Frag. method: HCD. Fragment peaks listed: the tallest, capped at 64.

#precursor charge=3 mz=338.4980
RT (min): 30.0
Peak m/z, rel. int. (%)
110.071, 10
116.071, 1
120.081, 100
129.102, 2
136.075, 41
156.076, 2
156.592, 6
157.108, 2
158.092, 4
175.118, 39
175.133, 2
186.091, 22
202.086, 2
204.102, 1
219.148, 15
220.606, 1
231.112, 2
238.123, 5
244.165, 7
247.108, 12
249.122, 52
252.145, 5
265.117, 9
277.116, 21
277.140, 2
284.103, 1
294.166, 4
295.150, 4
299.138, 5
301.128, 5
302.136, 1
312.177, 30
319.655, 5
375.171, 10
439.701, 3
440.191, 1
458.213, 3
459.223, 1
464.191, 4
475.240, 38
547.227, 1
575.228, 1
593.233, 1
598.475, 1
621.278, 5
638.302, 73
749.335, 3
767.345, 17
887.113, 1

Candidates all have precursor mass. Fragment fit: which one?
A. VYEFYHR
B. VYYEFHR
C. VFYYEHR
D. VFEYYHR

D

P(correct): 0.99
Marked peaks:
175.118	y1
312.177	y2
156.592	y2^2+
475.240	y3
238.123	y3^2+
638.302	y4
319.655	y4^2+
767.345	y5
157.108	y1-H2O
158.092	y1-NH3
294.166	y2-H2O
295.150	y2-NH3
458.213	y3-NH3
621.278	y4-NH3
749.335	y5-H2O
375.171	y5-H2O^2+
219.148	a2
249.122	internal FE-CO
277.116	internal FE
301.128	internal YH
464.191	internal YYH
593.233	internal EYYH
110.071	imm H
120.081	imm F
136.075	imm Y